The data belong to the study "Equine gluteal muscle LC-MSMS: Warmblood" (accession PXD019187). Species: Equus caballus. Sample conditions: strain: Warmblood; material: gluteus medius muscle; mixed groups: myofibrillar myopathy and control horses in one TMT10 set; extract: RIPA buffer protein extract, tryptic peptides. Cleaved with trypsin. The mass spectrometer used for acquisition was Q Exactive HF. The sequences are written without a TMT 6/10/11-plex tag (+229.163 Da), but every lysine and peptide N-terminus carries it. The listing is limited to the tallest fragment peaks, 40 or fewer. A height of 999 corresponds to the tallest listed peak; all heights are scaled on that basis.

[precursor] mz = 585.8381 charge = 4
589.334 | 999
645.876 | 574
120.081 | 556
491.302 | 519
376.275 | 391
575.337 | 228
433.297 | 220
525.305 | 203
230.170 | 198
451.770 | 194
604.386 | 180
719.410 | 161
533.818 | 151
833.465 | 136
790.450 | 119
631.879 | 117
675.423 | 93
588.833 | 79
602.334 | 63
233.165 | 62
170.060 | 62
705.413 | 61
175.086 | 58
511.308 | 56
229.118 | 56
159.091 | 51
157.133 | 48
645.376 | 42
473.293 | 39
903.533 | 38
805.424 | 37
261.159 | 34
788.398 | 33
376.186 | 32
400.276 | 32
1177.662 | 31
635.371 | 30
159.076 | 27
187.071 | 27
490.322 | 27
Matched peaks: 589.334 b6++, 645.876 b7++, 120.081 immonium F, 491.302 y2, 376.275 y1, 525.305 b5++, 230.170 intact tag, 451.770 b4++, 604.386 y3, 719.410 b8++, 833.465 b10++, 790.450 y5, 675.423 y4, 233.165 internal LF-CO, 229.118 internal LD, 473.293 y2-H2O, 903.533 y6, 261.159 internal LF, 376.186 internal FLD, 1177.662 b6, 159.076 internal GE-CO, 187.071 internal GE
Rank 1: EKGEFQLFLDALDK, secure
Calculated monoisotopic mass: 2339.3345 Da
Precursor mass error: -4.8 ppm
Matched intensity: 77%
Cleavages seen: 10 of 13
Neutral mass: 2339.323 Da
Stretches of unproven order: E1-E4